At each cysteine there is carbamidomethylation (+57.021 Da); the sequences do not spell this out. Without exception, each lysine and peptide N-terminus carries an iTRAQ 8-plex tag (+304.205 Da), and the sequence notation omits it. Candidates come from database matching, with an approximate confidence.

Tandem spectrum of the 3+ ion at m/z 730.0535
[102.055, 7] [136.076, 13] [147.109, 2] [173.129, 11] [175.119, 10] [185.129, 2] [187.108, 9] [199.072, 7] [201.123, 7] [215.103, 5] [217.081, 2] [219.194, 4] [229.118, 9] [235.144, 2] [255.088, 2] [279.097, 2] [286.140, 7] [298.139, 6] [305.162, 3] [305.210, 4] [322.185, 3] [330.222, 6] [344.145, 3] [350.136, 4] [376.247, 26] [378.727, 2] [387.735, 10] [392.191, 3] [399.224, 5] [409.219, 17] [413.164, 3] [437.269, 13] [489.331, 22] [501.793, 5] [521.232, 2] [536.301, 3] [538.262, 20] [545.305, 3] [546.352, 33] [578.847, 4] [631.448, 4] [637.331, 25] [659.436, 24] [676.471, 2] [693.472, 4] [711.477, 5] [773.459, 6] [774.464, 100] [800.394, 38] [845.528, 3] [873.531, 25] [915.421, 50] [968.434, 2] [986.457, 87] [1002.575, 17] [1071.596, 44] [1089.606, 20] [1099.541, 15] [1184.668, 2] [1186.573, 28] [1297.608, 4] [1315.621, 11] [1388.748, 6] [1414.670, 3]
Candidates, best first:
1. ALGIDVESIADYVESFR (very strong, 99%)
Modified residues: only the fixed ones; Chemical formula: C91[13C]7H154N23[15N]O32; Precursor mass error: +0.9 ppm; Matched intensity: 89%; Cleavages seen: 16 of 16; Source protein: aspartate--tRNA ligase (PTTT1_LOCUS7921, A0A8J9TF93); Observed mass: 2187.139 Da; Order not shown by the fragments: none
Fragment annotation:
[102.055, 7](imm(E)) [136.076, 13](imm(Y)) [147.109, 2](?) [173.129, 11](SI-CO internal) [175.119, 10](y1) [185.129, 2](IA internal) [187.108, 9](DV-CO internal) [199.072, 7](ES-H2O internal) [201.123, 7](SI internal) [215.103, 5](DV internal) [217.081, 2](ES internal) [219.194, 4](?) [229.118, 9](ID internal) [235.144, 2](?) [255.088, 2](?) [279.097, 2](DY internal) [286.140, 7](GID internal) [298.139, 6](?) [305.162, 3](y2-NH3) [305.210, 4](cleaved tag) [322.185, 3](y2) [330.222, 6](?) [344.145, 3](DVE internal) [350.136, 4](ADY internal) [376.247, 26](b1) [378.727, 2](?) [387.735, 10](?) [392.191, 3](y3-NH3) [399.224, 5](LGID internal) [409.219, 17](y3) [413.164, 3](?) [437.269, 13](?) [489.331, 22](b2) [501.793, 5](?) [521.232, 2](y4-NH3) [536.301, 3](?) [538.262, 20](y4) [545.305, 3](?) [546.352, 33](b3) [578.847, 4](?) [631.448, 4](?) [637.331, 25](y5) [659.436, 24](b4) [676.471, 2](?) [693.472, 4](?) [711.477, 5](?) [773.459, 6](?) [774.464, 100](b5) [800.394, 38](y6) [845.528, 3](?) [873.531, 25](b6) [915.421, 50](y7) [968.434, 2](y8-H2O) [986.457, 87](y8) [1002.575, 17](b7) [1071.596, 44](b8-H2O) [1089.606, 20](b8) [1099.541, 15](y9) [1184.668, 2](b9-H2O) [1186.573, 28](y10) [1297.608, 4](y11-H2O) [1315.621, 11](y11) [1388.748, 6](b11) [1414.670, 3](y12)

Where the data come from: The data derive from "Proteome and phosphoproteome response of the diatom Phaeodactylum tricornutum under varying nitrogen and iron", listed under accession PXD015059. The sample comes from Phaeodactylum tricornutum. Experimental condition: material: cells. Peptides were produced with trypsin as the protease. What were the spectra measured on? LTQ Orbitrap Velos.